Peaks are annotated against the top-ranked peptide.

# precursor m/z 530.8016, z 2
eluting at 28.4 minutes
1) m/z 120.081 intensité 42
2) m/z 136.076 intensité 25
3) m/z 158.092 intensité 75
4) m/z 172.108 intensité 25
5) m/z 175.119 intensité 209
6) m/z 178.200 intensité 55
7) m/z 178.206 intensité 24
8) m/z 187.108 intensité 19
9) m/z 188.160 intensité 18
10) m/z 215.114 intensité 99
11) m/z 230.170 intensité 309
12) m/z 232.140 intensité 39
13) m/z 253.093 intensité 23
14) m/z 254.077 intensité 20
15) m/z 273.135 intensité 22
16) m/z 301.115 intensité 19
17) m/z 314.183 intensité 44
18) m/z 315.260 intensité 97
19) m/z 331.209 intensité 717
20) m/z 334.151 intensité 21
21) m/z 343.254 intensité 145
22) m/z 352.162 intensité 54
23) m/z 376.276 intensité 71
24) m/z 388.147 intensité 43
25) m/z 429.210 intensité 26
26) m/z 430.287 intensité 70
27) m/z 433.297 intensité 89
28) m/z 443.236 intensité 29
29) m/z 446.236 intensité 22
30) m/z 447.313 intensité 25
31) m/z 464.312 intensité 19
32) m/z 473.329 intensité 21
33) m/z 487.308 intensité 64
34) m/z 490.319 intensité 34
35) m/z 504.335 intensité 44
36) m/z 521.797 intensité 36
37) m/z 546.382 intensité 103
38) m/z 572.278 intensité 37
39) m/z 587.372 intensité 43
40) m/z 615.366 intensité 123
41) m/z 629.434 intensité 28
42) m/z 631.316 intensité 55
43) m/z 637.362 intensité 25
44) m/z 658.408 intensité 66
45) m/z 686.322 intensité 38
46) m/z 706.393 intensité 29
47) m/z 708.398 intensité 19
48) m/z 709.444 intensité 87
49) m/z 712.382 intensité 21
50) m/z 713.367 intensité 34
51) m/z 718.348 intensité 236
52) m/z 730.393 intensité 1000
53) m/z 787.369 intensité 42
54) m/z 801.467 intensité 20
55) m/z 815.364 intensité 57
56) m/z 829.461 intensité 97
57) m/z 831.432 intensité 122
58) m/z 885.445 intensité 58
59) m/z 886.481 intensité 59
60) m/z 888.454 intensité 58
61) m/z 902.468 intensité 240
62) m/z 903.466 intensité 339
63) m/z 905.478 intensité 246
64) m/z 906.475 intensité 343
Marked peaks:
mz,ion
175.119,y1
232.140,y2
331.209,y3
446.236,y4
631.316,y6
718.348,y7
343.254,b1
430.287,b2
487.308,b3
615.366,b4
730.393,b5
829.461,b6
886.481,b7
158.092,y1-NH3
215.114,y2-NH3
314.183,y3-NH3
429.210,y4-NH3
712.382,b5-H2O
713.367,b5-NH3
315.260,a1
587.372,a4
801.467,a6
521.797,prec-H2O(2+)
301.115,int(GQD)
388.147,int(SGQD)
230.170,cleaved tag
Leading candidate: (tmt)-LSGQDVGR
Confidence in the match: 99%
Runners-up: none found
Modifications: a TMT 6/10/11-plex tag on the N-terminus
Elemental formula: C41[13C]4H78N13[15N]O15
Theoretical neutral mass: 1059.5876 Da
Precursor mass error: +1.0 ppm
Cleavages seen: 7 of 7
Protein: 2-oxoadipate dehydrogenase complex component E1 (Dhtkd1, A2ATU0)
Position in protein: 592-599

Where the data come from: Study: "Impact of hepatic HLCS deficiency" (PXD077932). Source organism: Mus musculus. Sample conditions: run type: fraction series; material: liver; genotype: Hlcs floxed; time: 24 h fasted; tmt mix: eGFP-injected control and iCre-injected Hlcs liver knockout; fraction: 19. Digestion of the proteins employed trypsin. Which instrument and fragmentation? Orbitrap Fusion Lumos and HCD.